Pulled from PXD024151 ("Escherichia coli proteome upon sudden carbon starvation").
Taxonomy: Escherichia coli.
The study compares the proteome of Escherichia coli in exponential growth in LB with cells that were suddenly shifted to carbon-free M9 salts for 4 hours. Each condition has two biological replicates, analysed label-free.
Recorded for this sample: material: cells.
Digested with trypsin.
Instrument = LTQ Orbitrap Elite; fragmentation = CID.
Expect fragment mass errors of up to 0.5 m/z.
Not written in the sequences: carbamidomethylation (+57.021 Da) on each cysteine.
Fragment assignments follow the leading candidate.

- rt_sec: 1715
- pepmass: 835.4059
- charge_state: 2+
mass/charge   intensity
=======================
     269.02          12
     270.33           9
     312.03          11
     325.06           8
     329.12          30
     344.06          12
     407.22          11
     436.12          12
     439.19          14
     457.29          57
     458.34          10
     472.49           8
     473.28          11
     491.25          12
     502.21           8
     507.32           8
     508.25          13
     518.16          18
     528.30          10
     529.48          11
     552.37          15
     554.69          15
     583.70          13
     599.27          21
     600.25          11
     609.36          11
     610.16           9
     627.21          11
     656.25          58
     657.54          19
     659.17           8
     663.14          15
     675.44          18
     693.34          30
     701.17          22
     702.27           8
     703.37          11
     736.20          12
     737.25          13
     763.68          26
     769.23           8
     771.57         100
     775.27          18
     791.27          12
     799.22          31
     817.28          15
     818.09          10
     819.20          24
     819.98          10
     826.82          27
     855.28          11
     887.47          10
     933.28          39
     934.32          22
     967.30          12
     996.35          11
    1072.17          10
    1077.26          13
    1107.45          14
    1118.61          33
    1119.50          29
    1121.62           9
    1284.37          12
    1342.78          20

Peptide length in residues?
Number of residues: 16.

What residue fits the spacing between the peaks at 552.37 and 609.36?
Observed 56.99, residue mass 57.02, matched to glycine (G).

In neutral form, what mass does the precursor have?
It is 1668.797 Da, since (m/z − 1.00728) × 2 gives that value.

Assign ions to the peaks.
329.12 [y_3 +PGR], 457.29 [y_4 +Q], 528.30 [y_5 +A], 599.27 [y_6 +A], 656.25 [y_7 +G], 819.20 [y_8 +Y], 933.28 [y_9 +N], 1118.61 [y_11 +GK], 703.37 [y_14^2+ +DAT], 552.37 [b_5], 609.36 [b_6 +G], 737.25 [b_7 +K], 312.03 [y_3-NH3], 439.19 [y_4-H2O], 996.35 [b_9-H2O], 458.34 [y_4 isotope], 934.32 [y_9 isotope], 1119.50 [y_11 isotope]

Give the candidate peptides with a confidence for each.
YTDATGKNYGAAQPGR, 99%

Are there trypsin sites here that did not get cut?
missed=1; after K7.

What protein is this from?
UPF0441 protein YgiB (ygiB, Q8XBP4), residues 160 to 175.